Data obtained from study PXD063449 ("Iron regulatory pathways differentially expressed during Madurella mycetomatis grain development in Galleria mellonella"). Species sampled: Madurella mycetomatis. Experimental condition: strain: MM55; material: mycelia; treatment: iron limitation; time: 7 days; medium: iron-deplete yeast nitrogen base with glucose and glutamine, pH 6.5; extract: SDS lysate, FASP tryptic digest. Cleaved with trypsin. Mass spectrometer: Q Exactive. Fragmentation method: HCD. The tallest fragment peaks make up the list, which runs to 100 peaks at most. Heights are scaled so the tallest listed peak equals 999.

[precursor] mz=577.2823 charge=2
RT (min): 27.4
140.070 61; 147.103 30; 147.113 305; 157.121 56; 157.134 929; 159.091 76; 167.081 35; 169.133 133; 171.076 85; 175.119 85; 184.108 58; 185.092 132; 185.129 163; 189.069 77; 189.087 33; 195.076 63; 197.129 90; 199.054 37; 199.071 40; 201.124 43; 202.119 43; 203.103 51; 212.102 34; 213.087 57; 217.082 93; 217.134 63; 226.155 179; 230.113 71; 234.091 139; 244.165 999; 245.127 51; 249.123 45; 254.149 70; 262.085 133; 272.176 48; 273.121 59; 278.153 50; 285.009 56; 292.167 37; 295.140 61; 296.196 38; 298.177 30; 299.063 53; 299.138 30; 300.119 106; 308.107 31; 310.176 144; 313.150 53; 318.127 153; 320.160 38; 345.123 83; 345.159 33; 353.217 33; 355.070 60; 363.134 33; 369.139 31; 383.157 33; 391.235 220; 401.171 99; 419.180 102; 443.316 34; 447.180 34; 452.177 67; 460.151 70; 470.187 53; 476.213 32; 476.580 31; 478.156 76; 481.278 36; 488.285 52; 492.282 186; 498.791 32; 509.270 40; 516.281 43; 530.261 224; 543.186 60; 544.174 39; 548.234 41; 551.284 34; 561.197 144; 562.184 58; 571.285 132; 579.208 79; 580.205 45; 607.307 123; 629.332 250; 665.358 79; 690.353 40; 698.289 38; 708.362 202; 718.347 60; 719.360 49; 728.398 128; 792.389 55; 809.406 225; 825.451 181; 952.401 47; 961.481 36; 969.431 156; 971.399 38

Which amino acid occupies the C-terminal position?
K, that is, lysine.

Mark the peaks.
y1 +K: 147.113
y2 +P: 244.165
y3 +F: 391.235
y4 +T: 492.282
y5 +D: 607.307
y6 +T: 708.362
y7 +T: 809.406
y8 +C[Carbamidomethyl]: 969.431
b2 +AI: 185.129
b3 +C[Carbamidomethyl]: 345.159
y2-H2O: 226.155
y6-H2O: 690.353
y8-NH3: 952.401
y8-H2O 2+: 476.213
a2: 157.134
internal-TTD-H2O: 300.119
internal-TTD: 318.127
internal-C[Carbamidomethyl]TT-H2O: 345.123
internal-C[Carbamidomethyl]TT: 363.134
internal-TTDT: 419.180

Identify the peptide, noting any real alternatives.
AIC[Carbamidomethyl]TTDTFPK
Conf.: secure, 99%
Other contenders: nothing close

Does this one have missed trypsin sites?
The peptide contains none.

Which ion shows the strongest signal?
Identity of m/z 244.165: y2 - the last 2 residues (PK), charge 1+.

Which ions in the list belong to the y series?
y1, y2, y3, y4, y5, y6, y7 and y8.

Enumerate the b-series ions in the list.
b2 and b3.